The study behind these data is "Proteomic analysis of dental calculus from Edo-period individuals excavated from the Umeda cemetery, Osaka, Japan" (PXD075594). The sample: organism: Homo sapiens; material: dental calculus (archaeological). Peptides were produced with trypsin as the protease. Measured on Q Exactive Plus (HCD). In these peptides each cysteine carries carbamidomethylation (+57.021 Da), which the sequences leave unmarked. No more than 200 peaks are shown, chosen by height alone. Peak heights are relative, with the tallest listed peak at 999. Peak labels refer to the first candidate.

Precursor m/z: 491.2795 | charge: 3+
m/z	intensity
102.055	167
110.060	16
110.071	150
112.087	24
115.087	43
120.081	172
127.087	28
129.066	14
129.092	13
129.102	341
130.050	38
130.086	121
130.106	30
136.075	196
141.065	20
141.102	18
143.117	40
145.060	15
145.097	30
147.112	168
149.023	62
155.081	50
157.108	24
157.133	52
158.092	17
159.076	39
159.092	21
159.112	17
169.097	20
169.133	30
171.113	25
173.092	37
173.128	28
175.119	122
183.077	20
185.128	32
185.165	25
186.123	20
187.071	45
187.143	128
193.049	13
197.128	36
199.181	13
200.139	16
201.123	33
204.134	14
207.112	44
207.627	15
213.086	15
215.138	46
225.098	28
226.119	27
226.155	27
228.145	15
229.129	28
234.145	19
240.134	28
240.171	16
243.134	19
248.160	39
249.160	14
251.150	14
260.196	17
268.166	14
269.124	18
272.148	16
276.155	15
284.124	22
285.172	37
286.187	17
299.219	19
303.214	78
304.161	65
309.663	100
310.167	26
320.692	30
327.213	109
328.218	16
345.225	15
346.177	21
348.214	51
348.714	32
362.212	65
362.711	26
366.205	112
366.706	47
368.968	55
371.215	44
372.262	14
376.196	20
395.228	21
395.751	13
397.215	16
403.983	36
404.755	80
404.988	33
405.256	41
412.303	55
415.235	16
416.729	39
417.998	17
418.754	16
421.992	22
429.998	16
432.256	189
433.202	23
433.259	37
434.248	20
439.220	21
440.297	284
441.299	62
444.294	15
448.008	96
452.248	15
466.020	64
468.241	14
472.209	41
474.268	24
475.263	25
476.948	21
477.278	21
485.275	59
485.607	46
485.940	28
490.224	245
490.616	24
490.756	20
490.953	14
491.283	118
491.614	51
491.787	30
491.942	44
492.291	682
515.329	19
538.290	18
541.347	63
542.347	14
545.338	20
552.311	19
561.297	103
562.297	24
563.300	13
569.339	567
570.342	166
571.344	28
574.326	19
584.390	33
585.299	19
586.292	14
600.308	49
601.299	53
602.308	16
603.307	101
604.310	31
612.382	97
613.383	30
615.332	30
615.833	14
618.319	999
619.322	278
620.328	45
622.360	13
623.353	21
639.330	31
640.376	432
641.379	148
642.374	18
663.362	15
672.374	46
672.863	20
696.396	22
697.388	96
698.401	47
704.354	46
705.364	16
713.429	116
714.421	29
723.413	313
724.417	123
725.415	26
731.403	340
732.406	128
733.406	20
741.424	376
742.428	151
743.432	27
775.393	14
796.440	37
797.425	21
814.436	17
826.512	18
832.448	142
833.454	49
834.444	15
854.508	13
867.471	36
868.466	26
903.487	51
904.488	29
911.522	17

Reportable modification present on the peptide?
No.

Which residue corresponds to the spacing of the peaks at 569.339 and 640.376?
A difference of 71.037 is observed; it matches alanine (A), residue mass 71.037.

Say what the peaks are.
imm E at 102.06, imm R-17 at 112.09, y1-18 at 129.10, y1-17 at 130.09, y1-18 13C at 130.11, internal-AV-28 at 143.12, internal-AT-28 at 145.10, y1 at 147.11, internal-AT-18 at 155.08, internal-GE-28 at 159.08, internal-AV at 171.11, internal-AT at 173.09, internal-GE at 187.07, internal-TL-28 at 187.14, internal-TL-18 at 197.13, y3-18^2 at 207.63, internal-TL at 215.14, b2 at 228.15, internal-LE at 243.13, y4-18^2 at 272.15, b5^2 at 285.17, y2-17 at 286.19, a3 at 299.22, y2 at 303.21, y5^2 at 309.66, y5^2 13C at 310.17, b6^2 at 320.69, b3 at 327.21, b3 13C at 328.22, b7-18^2 at 362.21, b7-18^2 13C at 362.71, y6^2 at 366.21, y6^2 13C at 366.71, b7^2 at 371.22, a4 at 412.30, y7^2 at 416.73, b8-18^2 at 418.75, y3 at 432.26, y3 13C at 433.26, b4 at 440.30, b4 13C at 441.30, y8^2 at 452.25, parent-18^3 at 485.28, parent-18^3 13C at 485.61, parent-18^3 13C2 at 485.94, a5 at 541.35, a5 13C at 542.35, b5-17 at 552.31, y4 at 561.30, y4 13C at 562.30, y4 13C2 at 563.30, b5 at 569.34, b5 13C at 570.34, b5 13C2 at 571.34, y5-18 at 600.31, a6 at 612.38, a6 13C at 613.38, y5 at 618.32, y5 13C at 619.32, y5 13C2 at 620.33, b6-18 at 622.36, b6-17 at 623.35, b6 at 640.38, b6 13C at 641.38, b12^2 at 663.36, a7 at 713.43, b7-18 at 723.41, b7-18 13C at 724.42, b7-18 13C2 at 725.42, y6 at 731.40, y6 13C at 732.41, y6 13C2 at 733.41, b7 at 741.42, b7 13C at 742.43, b7 13C2 at 743.43, y7-18 at 814.44, a8 at 826.51, y7 at 832.45, y7 13C at 833.45, b8 at 854.51, y8 at 903.49, y8 13C at 904.49, b9 at 911.52

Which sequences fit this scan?
RAVLEATLGEERK (confidence 99%)

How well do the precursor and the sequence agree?
+0.8 ppm, based on a calculated m/z of 491.2791.